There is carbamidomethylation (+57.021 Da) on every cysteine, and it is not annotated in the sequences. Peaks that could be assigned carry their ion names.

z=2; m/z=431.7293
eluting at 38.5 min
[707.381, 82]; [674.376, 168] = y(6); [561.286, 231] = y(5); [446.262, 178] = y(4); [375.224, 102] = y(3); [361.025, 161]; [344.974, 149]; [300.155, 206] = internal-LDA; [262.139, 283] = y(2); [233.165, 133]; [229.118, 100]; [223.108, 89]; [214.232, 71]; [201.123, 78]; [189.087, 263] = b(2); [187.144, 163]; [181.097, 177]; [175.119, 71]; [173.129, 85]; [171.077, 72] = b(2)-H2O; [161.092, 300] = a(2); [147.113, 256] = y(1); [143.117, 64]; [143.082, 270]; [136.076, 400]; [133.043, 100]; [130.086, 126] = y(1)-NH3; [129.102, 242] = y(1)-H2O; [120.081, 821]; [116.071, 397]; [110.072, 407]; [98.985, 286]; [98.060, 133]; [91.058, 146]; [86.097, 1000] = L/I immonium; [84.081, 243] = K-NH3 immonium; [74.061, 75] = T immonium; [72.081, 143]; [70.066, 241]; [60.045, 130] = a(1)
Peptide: STLDALDK
Confidence: almost certain, 99%
Modifications: none; Bonds covered: 6 of 7; Observed mass: 861.444 Da; Order taken from the database: S1-T2

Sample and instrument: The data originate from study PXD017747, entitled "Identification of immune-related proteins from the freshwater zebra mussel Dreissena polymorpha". The material is from Dreissena polymorpha. Proteins were cut into peptides with trypsin. Instrument of acquisition: Q Exactive HF.